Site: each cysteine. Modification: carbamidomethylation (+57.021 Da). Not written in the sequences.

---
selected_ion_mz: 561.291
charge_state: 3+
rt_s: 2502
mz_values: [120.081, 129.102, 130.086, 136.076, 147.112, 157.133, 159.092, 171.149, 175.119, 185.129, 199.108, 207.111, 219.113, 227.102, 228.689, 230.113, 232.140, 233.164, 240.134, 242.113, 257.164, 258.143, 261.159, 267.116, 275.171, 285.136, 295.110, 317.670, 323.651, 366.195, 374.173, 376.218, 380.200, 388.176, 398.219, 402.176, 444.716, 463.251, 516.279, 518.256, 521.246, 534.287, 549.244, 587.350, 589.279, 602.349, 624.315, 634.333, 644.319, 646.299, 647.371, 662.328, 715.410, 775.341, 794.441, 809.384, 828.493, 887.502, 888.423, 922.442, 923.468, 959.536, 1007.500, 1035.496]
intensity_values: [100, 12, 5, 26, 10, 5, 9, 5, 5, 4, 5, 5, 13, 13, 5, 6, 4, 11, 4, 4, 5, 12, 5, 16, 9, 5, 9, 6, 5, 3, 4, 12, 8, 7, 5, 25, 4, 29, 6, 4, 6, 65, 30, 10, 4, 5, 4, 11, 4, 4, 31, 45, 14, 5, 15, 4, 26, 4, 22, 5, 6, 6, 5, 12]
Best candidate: TYHFLPEFLASTQK - secure
Molecular formula: C80H116N18O22 | Intensity explained: 72% | Bond coverage: 10 of 13 | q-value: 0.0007 | Precursor neutral mass: 1680.851 Da
Annotated peaks: F immonium (120.08), y1-H2O (129.10), y1-NH3 (130.09), Y immonium (136.08), y1 (147.11), internal LA-CO (157.13), internal LA (185.13), internal PE-CO (199.11), internal PE (227.10), internal TQ (230.11), internal FL-CO (233.16), y2-NH3 (258.14), internal FL (261.16), y2 (275.17), internal HF (285.14), internal PEF (374.17), y3 (376.22), internal HFL (398.22), b3 (402.18), b7 2+ (444.72), y4 (463.25), y5-H2O (516.28), y5 (534.29), b4 (549.24), a5 (634.33), b5-H2O (644.32), y6 (647.37), b5 (662.33), y7 (794.44), b7 (888.42), a8 (1007.50), b8 (1035.50)

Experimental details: Protease used: trypsin. The spectra come from Q Exactive HF, and fragmentation was by HCD.